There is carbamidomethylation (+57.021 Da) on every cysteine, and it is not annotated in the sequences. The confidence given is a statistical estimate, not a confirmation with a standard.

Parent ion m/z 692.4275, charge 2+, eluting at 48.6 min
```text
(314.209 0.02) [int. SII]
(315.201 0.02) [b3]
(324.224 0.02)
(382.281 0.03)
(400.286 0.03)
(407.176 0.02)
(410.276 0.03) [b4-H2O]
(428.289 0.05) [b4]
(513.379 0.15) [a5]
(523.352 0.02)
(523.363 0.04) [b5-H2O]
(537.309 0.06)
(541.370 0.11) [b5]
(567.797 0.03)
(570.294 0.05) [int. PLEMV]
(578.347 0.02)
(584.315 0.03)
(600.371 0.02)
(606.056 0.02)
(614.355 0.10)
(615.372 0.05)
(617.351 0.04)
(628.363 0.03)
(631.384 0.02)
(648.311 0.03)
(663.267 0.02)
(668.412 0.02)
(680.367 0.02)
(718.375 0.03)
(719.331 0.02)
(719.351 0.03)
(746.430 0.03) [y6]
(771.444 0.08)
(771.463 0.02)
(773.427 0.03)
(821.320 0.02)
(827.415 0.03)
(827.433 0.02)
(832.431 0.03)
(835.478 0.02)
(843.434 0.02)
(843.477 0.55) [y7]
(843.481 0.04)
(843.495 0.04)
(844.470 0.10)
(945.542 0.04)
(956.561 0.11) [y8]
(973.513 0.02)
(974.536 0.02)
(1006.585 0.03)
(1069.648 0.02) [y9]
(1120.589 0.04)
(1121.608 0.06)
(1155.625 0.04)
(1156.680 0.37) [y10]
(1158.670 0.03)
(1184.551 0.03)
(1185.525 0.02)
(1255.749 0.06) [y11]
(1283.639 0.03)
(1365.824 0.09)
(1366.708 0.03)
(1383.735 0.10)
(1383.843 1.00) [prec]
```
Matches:
1. KVSIIPLEMVVR (confidence 99%)
Modifications: none | Formula: C63H114N16O16S | Intensity explained: 60% | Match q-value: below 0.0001 | Precursor neutral mass: 1382.840 Da

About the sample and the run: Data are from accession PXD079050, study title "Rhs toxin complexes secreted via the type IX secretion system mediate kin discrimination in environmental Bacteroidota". The sample under study is from Chryseobacterium nematophagum. Experimental condition: material: culture supernatant (secreted proteins); genotype: wild type; time: overnight culture; extract: TCA precipitation. Proteolysis: trypsin. The experiment used timsTOF HT as its mass spectrometer.